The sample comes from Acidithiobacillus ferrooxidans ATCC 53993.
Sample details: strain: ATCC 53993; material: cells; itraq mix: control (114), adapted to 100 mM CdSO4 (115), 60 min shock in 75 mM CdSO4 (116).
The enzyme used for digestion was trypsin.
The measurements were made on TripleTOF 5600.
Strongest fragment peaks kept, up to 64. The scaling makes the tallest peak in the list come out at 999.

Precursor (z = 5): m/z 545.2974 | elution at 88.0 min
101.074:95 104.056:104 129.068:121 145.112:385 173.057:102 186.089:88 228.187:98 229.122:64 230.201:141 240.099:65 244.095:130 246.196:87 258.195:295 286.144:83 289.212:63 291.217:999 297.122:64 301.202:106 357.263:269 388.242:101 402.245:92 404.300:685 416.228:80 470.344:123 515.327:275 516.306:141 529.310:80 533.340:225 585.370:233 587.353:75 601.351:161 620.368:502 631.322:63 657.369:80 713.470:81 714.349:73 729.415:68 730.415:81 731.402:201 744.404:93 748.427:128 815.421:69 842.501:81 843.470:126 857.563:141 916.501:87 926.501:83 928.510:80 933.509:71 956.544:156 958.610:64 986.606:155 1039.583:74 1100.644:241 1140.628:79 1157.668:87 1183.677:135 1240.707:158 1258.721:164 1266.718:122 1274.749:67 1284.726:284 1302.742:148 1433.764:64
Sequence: (itraq4)-IVIDK(itraq4)ENTTMIDGAGQQSEIK(itraq4), 99%
Modifications: an iTRAQ 4-plex tag on the N-terminus, an iTRAQ 4-plex tag on K5 and an iTRAQ 4-plex tag on K21
Formula: C108[13C]9H200N29[15N]3O39S
Error: -2.9 ppm
Bond coverage: 16 of 20
Protein: Chaperonin GroEL (groEL, B5EN19)
Taxon: Acidithiobacillus ferrooxidans
Precursor neutral mass: 2721.451 Da
Stretches of unproven order: I11-A14, G15-Q16
Matched peaks:
104.056  imm(M)
230.201  a1
258.195  b1
291.217  y1
357.263  b2
402.245  K(itraq4)E internal
404.300  y2
470.344  b3
515.327  y3-H2O
516.306  y3-NH3
533.340  y3
585.370  b4
601.351  b8(2+)
620.368  y4
730.415  y5-H2O
731.402  y5-NH3
748.427  y5
857.563  b5
933.509  y7
958.610  a6
986.606  b6
1100.644  b7
1183.677  b8-H2O
1274.749  a9
1284.726  b9-H2O
1302.742  b9
1433.764  b10